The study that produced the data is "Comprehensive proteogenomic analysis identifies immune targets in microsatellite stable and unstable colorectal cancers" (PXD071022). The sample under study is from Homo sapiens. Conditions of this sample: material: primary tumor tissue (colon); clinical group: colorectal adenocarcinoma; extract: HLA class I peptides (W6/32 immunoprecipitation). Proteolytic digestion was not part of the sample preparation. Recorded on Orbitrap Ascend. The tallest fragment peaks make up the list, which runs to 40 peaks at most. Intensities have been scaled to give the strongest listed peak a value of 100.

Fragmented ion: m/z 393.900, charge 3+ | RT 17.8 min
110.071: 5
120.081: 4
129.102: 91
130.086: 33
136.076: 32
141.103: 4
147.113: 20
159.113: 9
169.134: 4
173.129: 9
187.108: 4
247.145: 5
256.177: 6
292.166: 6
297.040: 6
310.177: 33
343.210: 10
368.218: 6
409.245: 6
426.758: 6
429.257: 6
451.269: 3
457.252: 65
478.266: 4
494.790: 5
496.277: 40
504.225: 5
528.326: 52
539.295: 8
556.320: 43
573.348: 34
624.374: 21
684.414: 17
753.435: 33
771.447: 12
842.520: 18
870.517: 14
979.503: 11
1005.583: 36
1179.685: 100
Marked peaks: y1 +K 147.113, y2 +Y 310.177, y3 +V 409.245, y4 +S 496.277, y5 +K 624.374, b2 +RV 256.177, b3 +S 343.210, b4 +N 457.252, b5 +V 556.320, b6 +K 684.414, b7 +S 771.447, b8 +V 870.517, y1-H2O 129.102, y1-NH3 130.086, y2-H2O 292.166, y4-H2O 478.266, y9-H2O 1005.583, b2-NH3 2+ 120.081, b5-NH3 539.295, b7-H2O 753.435, b8-H2O 2+ 426.758, a4 429.257, a5 528.326, a8 842.520, parent 1179.685, internal VS-CO 159.113, internal VS 187.108, Y immonium 136.076
Putative peptide: RVSNVKSVYK (prob. 0.99)
Backbone bonds with an ion: 8 of 9 | Protein's organism: Homo sapiens | Measured neutral mass: 1178.678 Da | Residues whose order the peaks leave open: R1-V2